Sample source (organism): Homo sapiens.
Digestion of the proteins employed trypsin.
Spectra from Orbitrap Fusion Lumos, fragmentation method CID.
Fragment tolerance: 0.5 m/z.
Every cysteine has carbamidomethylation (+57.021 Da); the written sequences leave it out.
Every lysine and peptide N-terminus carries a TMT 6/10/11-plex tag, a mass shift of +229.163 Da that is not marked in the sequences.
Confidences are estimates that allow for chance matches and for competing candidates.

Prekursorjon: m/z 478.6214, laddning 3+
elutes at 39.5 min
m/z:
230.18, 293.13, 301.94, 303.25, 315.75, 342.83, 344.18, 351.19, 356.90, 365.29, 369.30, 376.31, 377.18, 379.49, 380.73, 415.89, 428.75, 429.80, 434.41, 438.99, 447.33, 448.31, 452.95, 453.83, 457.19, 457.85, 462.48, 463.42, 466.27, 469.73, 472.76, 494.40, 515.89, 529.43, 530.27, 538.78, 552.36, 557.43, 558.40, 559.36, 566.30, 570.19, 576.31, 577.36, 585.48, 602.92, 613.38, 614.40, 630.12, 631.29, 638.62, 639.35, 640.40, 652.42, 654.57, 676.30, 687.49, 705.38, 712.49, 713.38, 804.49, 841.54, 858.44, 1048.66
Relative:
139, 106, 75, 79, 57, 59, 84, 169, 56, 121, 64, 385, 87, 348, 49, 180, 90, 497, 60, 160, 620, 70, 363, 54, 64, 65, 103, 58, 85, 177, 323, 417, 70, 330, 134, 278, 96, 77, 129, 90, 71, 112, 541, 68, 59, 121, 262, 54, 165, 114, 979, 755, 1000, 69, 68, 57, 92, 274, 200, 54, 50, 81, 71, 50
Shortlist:
1. RPFVEEAK: 99%
PTMs: only the fixed ones
Chemical formula: C60[13C]8H110N14[15N]2O17
Theoretical neutral mass: 1432.8444 Da
Protein's organism: Homo sapiens
Measured neutral mass: 1432.842 Da
Residues the ladder does not order: P2-F3
Peaks accounted for:
mz,ion
315.75,b3++
344.18,y4-H2O++
365.29,b4++
376.31,y1
377.18,y1 iso1
429.80,b5++
447.33,y2
448.31,y2 iso1
466.27,b2-NH3
472.76,p-H2O+++
494.40,b6++
515.89,y7-H2O++
558.40,y3-H2O
576.31,y3
577.36,y3 iso1
613.38,b3-NH3
614.40,b3-NH3 iso1
705.38,y4
804.49,y5
858.44,b5
1048.66,y7